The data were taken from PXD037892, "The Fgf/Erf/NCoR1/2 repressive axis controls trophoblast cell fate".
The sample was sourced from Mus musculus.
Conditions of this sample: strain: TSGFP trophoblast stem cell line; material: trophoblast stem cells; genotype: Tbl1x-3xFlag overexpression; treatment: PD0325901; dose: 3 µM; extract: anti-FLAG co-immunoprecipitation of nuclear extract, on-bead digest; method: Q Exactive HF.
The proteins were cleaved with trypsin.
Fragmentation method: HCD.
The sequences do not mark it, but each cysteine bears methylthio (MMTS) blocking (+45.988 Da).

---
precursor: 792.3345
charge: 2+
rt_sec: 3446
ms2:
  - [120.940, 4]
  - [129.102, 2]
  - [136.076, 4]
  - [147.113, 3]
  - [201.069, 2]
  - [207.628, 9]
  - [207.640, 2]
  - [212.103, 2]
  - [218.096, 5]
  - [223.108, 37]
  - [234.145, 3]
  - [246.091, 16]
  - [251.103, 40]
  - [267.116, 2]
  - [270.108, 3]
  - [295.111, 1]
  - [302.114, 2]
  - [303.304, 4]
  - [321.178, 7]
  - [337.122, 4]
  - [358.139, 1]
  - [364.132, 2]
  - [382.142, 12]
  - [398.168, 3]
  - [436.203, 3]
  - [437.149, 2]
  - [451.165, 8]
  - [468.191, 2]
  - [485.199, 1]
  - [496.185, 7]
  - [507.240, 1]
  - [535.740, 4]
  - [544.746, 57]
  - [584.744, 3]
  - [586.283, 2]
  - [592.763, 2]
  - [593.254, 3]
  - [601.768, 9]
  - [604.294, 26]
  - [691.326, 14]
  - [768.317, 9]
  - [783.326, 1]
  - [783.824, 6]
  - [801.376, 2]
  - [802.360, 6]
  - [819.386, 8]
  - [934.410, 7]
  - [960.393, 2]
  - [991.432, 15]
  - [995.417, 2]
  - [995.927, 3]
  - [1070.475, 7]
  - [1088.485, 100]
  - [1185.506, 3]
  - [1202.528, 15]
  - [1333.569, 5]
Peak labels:
y1-H2O: 129.102
imm. Y: 136.076
y1: 147.113
int. NP: 212.103
int. MN-CO: 218.096
a2: 223.108
y2: 234.145
int. MN: 246.091
b2: 251.103
int. YM-CO: 267.116
int. PGD: 270.108
int. YM: 295.111
y3: 321.178
b3-H2O: 364.132
b3: 382.142
int. PGDQ: 398.168
y4: 436.203
a4: 468.191
int. PGDQS: 485.199
b4: 496.185
y5: 507.240
y11-H2O 2+: 535.740
y11 2+: 544.746
y6-H2O: 586.283
y12-H2O 2+: 592.763
y12-NH3 2+: 593.254
y12 2+: 601.768
y6: 604.294
y7: 691.326
prec-H2O 2+: 783.326
prec-NH3 2+: 783.824
y8-H2O: 801.376
y8-NH3: 802.360
y8: 819.386
y9: 934.410
y10: 991.432
y11-H2O: 1070.475
y11: 1088.485
y12-NH3: 1185.506
y12: 1202.528
y13: 1333.569
Proposed peptide: SYMNPGDQSPADSSK, probability 99%
Modified residues: none | Molecular formula: C64H98N18O27S | Share of listed intensity explained: 89% | Protein's organism: Mus musculus | Order not fixed by the main ion series: S1-Y2